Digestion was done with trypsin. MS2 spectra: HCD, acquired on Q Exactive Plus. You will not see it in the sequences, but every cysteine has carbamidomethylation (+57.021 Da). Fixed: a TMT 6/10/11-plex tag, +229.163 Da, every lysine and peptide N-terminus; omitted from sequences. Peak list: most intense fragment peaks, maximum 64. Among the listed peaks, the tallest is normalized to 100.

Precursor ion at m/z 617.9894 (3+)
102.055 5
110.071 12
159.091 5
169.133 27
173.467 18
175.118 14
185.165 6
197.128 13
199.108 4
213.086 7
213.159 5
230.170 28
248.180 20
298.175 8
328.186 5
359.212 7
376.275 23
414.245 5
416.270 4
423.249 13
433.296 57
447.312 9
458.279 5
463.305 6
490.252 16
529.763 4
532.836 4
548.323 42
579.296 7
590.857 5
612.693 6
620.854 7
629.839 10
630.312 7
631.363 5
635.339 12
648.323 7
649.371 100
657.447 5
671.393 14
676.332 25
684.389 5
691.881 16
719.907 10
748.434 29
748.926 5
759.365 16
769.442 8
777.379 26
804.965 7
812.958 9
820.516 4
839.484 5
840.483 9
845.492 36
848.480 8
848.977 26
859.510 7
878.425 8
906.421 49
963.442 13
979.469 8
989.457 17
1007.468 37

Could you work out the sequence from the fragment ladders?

Precursor record: m/z 617.9894 | charge 3+ | neutral mass 1850.946 Da.

Reading from the C-terminal end, the y series starts at water plus a proton (19.018):
y1 376.275: +357.257 = K(+229.16)
y2 433.296: +57.021 = G
y3 548.323: +115.027 = a gap consistent with D
y4 649.371: +101.048 = T
y5 748.434: +99.063 = V
y6 845.492: +97.058 = P
From: last y ion; to: whole peptide (MH+); difference: 1006.46 = a stretch of undetermined residues

b ions read from the N-terminal end; the starting point is a proton (1.007):
b1 359.212: +358.205 = E with the terminal +229.16
b2 490.252: +131.040 = M
b3 676.332: +186.080 = W
b4 777.379: +101.047 = T
b5 906.421: +129.042 = E
b6 1007.468: +101.047 = T

Combined: EMWTETPVT<115.027>GK. These steps give only the mass of each gap.

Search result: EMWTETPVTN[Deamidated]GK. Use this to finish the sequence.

- N[Deamidated]: calculated 115.027, observed 115.027
Whole peptide: calculated 1850.949 Da, measured 1850.946.

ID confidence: high
Labelled peaks: 102.055 [imm(E)]; 159.091 [imm(W)]; 169.133 [internal PV-CO]; 197.128 [internal PV]; 199.108 [internal TP]; 230.170 [intact tag]; 298.175 [internal TPV]; 359.212 [b1+]; 376.275 [y1+]; 414.245 [y6-H2O++]; 416.270 [y2-NH3+]; 423.249 [y6++]; 433.296 [y2+]; 490.252 [b2+]; 548.323 [y3+]; 631.363 [y4-H2O+]; 649.371 [y4+]; 676.332 [b3+]; 748.434 [y5+]; 759.365 [b4-H2O+]; 777.379 [b4+]; 845.492 [y6+]; 878.425 [a5+]; 906.421 [b5+]; 979.469 [a6+]; 989.457 [b6-H2O+]; 1007.468 [b6+]